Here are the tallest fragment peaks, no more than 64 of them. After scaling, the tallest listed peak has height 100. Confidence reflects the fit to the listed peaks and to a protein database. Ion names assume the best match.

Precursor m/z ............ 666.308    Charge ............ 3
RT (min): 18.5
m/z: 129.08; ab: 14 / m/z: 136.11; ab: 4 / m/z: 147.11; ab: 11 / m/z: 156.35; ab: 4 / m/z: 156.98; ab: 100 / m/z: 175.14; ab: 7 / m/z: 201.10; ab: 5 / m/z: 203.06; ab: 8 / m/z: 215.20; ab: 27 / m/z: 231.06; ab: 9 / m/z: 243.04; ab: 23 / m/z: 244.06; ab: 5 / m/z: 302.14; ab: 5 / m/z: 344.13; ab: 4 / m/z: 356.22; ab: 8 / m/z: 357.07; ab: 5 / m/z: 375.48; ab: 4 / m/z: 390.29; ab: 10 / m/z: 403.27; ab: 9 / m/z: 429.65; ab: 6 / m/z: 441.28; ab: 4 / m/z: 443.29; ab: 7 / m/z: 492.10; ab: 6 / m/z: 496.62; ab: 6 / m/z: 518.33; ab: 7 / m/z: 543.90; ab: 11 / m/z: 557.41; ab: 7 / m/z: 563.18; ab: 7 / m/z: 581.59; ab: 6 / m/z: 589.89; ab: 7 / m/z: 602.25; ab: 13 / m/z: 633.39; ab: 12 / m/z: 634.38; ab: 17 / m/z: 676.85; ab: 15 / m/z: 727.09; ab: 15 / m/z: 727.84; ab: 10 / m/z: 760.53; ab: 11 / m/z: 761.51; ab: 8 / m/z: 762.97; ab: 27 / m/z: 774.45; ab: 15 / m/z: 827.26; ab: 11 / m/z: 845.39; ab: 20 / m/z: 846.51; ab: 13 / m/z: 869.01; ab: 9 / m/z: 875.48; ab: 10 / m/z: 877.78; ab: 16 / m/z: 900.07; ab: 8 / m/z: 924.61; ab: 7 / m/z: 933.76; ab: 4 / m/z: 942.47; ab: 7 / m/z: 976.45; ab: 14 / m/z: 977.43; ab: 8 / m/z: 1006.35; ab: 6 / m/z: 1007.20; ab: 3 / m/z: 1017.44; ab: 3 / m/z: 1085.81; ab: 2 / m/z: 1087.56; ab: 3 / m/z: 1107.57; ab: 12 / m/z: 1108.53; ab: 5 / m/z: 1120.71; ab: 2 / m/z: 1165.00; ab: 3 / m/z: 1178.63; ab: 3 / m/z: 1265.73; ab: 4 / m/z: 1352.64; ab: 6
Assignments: y1 (147.11), y4 (403.27), y5 (518.33), y8 (760.53), y9 (875.48), y10 (1006.35), y11 (1107.57), y12 (1178.63), y12^2 (589.89), y13 (1265.73), y13^2 (633.39), y14 (1352.64), y16^2 (762.97), y17^2 (827.26), y18^2 (877.78), y19^2 (942.47), b2 (243.04), b3 (344.13), y1-18 (129.08), y2-17 (201.10), y18-18^2 (869.01), a2 (215.20), y10+i (1007.20), y11+i (1108.53)
Candidates, best first:
#1 IETEATSSATMDGGKDANAK	high
PTMs: none
Intensity explained: 38%
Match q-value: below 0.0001
Source protein: Armadillo repeat containing, X-linked 4 (Armcx4, E9PWM3)
Residues: 368-387
Organism: Mus musculus
Neutral mass: 1995.902 Da
Order taken from the database: A5-T6, G13-K15, A17-A19

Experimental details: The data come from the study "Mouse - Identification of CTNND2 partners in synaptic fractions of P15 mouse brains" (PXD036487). Organism(s): Mus musculus. Recorded for this sample: strain: Swiss; material: brain synaptic membrane fraction; time: postnatal day 15. Enzymatic digestion was performed using trypsin. The mass spectrometer used was Orbitrap Fusion, with HCD as the fragmentation method. Fragments were measured at unit resolution, so match them within 0.5 m/z.